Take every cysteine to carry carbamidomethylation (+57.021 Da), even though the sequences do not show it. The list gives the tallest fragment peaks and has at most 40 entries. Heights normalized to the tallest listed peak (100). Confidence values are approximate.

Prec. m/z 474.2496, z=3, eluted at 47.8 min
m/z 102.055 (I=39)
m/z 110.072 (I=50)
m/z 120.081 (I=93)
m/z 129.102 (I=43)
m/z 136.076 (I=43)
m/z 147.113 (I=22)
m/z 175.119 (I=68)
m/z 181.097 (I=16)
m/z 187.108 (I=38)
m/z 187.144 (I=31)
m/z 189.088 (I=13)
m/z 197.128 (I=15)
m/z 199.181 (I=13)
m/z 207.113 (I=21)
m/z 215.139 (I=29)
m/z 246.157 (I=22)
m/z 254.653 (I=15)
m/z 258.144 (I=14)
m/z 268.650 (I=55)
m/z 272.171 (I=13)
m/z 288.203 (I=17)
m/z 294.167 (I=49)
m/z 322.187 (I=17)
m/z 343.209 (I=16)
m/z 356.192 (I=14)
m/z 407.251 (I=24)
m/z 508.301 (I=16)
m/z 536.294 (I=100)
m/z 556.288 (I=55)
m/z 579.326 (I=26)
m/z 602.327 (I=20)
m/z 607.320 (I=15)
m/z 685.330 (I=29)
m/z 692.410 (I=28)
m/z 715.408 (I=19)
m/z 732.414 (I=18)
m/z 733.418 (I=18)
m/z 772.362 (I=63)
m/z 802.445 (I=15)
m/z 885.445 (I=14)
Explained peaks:
- y1 +R, 175.119
- y2 +F, 322.187
- y4 +SF, 556.288
- y5 +E, 685.330
- y6 +S, 772.362
- y7 +I, 885.445
- b2 +RH, 294.167
- b3 +I, 407.251
- b4 +E, 536.294
- b4^2, 268.650
- a4, 508.301
- immonium E, 102.055
- immonium H, 110.072
- immonium F, 120.081
Peptide call: RHIEISESFFR [99%]
Modified residues: none; Calculated mass: 1419.7259 Da; Precursor mass error: +0.8 ppm; From protein: Lipoprotein signal peptidase (lspA, Q1DFD0); Location: 65-75; Taxon: Myxococcus xanthus; Neutral mass: 1419.727 Da; Stretches of unproven order: R1-H2, S8-F9

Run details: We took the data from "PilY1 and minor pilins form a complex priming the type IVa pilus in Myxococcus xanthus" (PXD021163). The sample originates from Myxococcus xanthus DK 1622. Cleavage enzyme: trypsin. Spectrometer: Q Exactive.